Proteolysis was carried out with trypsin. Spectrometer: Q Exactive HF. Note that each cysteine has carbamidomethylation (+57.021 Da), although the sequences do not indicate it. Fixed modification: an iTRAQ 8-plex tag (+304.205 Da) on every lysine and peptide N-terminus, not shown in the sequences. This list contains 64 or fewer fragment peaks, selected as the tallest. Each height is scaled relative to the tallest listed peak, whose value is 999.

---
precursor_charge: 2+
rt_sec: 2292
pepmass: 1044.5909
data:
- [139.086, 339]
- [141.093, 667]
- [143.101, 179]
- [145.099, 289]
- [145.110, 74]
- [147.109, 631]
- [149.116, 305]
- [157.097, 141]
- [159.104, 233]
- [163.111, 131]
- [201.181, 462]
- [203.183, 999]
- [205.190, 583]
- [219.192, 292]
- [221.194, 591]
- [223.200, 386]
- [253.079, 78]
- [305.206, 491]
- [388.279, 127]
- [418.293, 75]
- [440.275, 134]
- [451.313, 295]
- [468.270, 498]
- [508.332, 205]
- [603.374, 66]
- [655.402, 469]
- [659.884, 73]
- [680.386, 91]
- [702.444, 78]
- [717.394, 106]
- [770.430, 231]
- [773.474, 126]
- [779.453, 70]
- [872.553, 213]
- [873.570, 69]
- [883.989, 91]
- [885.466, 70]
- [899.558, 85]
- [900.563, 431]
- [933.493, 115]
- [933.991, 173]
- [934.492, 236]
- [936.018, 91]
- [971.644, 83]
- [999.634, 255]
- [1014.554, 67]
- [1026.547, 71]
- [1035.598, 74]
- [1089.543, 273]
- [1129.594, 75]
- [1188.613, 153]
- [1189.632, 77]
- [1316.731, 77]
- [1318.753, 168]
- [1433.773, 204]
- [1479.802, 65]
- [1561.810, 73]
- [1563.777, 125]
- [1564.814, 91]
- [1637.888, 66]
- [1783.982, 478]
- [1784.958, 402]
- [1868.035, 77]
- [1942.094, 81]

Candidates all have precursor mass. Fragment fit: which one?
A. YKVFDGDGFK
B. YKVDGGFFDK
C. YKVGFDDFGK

C, sequence YKVGFDDFGK.

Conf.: 99%
Labelled peaks: 440.275 (a1); 451.313 (y1); 468.270 (b1); 508.332 (y2); 655.402 (y3); 659.884 (b6++); 717.394 (b7++); 770.430 (y4); 885.466 (y5); 900.563 (b2); 971.644 (a3); 999.634 (b3); 1035.598 (p-H2O++); 1089.543 (y7); 1188.613 (y8); 1318.753 (b6); 1433.773 (b7); 1637.888 (b9)